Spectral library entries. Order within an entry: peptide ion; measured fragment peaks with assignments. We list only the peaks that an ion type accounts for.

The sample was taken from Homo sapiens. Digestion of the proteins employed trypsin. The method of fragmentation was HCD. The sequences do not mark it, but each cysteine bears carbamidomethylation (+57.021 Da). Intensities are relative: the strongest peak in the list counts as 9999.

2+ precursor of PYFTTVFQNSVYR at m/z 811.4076
101.071 : 577 Q immonium
120.081 : 1387 F immonium
136.075 : 2062 Y immonium
159.113 : 700 int SV-CO
175.119 : 1744 y1
187.108 : 392 int SV
233.128 : 9999 a2
261.123 : 6917 b2
338.182 : 643 y2
408.191 : 2125 b3
491.226 : 424 b4-H2O
509.239 : 470 b4
638.324 : 1381 y5
691.350 : 517 b6-H2O
766.380 : 2281 y6
913.451 : 5613 y7
1012.523 : 2428 y8
1113.576 : 3335 y9
1214.610 : 4589 y10
1361.683 : 4641 y11
Certainty: 0.99

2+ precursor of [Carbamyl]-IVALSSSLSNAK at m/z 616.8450
86.097 : 5737 L/I immonium
87.056 : 208 N immonium
129.102 : 6552 a1
130.086 : 365 y1-NH3
143.118 : 214 int VA-CO
147.112 : 1399 y1
157.097 : 7690 b1
157.132 : 449 int AL-CO
171.112 : 318 int VA
185.127 : 262 int AL
201.123 : 322 y2-NH3
218.149 : 685 y2
228.170 : 244 a2
256.164 : 9999 b2
273.118 : 175 int SNA
284.195 : 342 int VAL
315.165 : 616 y3-NH3
327.201 : 5917 b3
332.191 : 1103 y3
402.196 : 648 y4-NH3
419.224 : 2058 y4
440.284 : 344 b4
532.308 : 269 y5
596.338 : 942 b6-H2O
619.339 : 636 y6
706.369 : 1108 y7
793.401 : 3022 y8
906.492 : 1349 y9
977.529 : 1044 y10
1076.585 : 328 y11
Certainty: 0.99

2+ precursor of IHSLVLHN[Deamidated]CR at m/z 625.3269
110.071 : 3947 H immonium
175.119 : 949 y1
197.103 : 325 int HS-CO
223.155 : 1551 a2
225.098 : 1053 int HS
251.150 : 5912 b2
318.123 : 391 y2-NH3
320.172 : 976 b3-H2O
335.150 : 9999 y2
338.183 : 1431 b3
433.256 : 394 b4-H2O
437.252 : 723 int HSLV
450.177 : 2263 y3
451.265 : 315 b4
522.340 : 334 a5
532.325 : 542 b5-H2O
550.336 : 651 b5
587.235 : 1069 y4
700.320 : 872 y5
799.389 : 1229 y6
912.474 : 748 y7
981.496 : 319 y8-H2O
999.505 : 2639 y8
Certainty: 0.99

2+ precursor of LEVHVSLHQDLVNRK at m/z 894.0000
129.103 : 287 y1-H2O
209.139 : 471 int VH-CO
237.135 : 891 int VH
243.134 : 792 b2
303.213 : 484 y2
417.253 : 387 y3
451.264 : 1587 a4
479.260 : 4657 b4
550.334 : 2195 a5
578.329 : 4231 b5
629.407 : 3110 y5
654.865 : 712 y11 2+
665.360 : 1557 b6
723.399 : 5753 y12 2+
760.435 : 815 b7-H2O
764.432 : 532 y13-NH3 2+
772.935 : 5063 y13 2+
778.445 : 1931 b7
820.955 : 481 b14 2+
872.491 : 1994 y7
884.992 : 2153 parent-H2O 2+
915.495 : 754 b8
1009.543 : 4747 y8
1122.646 : 1499 y9
1158.595 : 2384 b10
1209.665 : 9999 y10
1308.723 : 3803 y11
1445.794 : 1475 y12
Certainty: 0.99